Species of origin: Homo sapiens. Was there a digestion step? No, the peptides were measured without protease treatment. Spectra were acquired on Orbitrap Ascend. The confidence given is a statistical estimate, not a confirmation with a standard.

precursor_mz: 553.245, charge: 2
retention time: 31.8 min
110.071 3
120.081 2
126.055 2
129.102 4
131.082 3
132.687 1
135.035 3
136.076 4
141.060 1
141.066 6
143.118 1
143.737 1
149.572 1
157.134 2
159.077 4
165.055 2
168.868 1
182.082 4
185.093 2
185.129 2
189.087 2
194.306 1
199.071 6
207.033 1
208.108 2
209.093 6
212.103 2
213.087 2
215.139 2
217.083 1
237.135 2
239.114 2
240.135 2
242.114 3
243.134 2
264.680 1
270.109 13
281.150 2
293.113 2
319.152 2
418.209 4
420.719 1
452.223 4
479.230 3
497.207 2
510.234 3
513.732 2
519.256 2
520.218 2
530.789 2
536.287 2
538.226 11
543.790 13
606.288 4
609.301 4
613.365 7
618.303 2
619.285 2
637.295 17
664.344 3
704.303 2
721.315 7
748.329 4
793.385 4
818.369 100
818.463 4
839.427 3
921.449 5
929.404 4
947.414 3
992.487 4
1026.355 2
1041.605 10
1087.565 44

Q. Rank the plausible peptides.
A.
  ASEPDSTHVY [secure, 99%]

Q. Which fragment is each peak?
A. [(110.071, "Imm-H"), (131.082, "a2"), (136.076, "Imm-Y"), (141.066, "b2-H2O"), (159.077, "b2"), (182.082, "y1"), (185.093, "PD-CO internal"), (189.087, "ST internal"), (199.071, "SE-H2O internal"), (213.087, "PD internal"), (217.083, "SE internal"), (237.135, "HV internal"), (239.114, "TH internal"), (270.109, "b3-H2O"), (281.150, "y2"), (418.209, "y3"), (519.256, "y4"), (538.226, "PDSTH internal"), (606.288, "y5"), (637.295, "PDSTHV internal"), (721.315, "y6"), (818.369, "y7"), (929.404, "y8-H2O"), (947.414, "y8")]
Further peaks fit a co-eluting peptide: IAQEQTRM(ox)L (2+), giving b2 185.129, y4 536.287, y5 664.344, y6 793.385, y7 921.449, y8 992.487